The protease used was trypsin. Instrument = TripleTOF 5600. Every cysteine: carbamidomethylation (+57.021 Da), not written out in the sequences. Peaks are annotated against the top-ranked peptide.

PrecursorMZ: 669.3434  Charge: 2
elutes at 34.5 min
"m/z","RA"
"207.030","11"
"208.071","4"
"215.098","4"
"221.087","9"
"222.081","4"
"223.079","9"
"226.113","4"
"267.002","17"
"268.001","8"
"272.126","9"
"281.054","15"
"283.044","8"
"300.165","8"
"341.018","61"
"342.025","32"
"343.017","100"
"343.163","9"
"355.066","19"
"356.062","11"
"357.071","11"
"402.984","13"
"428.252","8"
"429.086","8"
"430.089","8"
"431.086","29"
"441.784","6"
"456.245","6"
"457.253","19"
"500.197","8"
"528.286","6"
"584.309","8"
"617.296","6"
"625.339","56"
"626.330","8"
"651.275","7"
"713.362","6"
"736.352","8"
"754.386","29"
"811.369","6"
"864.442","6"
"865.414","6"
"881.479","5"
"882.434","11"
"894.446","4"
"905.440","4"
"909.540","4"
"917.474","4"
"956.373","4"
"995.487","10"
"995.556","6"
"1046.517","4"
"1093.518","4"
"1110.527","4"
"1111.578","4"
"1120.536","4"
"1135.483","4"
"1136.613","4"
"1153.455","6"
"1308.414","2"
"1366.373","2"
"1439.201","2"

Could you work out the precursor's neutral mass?
Multiplying (m/z − 1.00728) by 2 gives a neutral mass of 1336.672 Da.

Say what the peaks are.
- 272.126: int. GVD
- 343.163: b4
- 428.252: a5
- 456.245: b5
- 457.253: y4
- 528.286: y5
- 584.309: b6
- 625.339: y6
- 754.386: y7
- 864.442: y8-H2O
- 865.414: y8-NH3
- 882.434: y8
- 1093.518: y10-NH3

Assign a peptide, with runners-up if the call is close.
  AGVDLQEPAPQGR (0.99)

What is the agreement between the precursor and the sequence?
m/z (calc) = 669.3440; error = -1.0 ppm.

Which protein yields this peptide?
small monomeric GTPase (LOC110491689, A0A060W9C8), residues 199 to 211.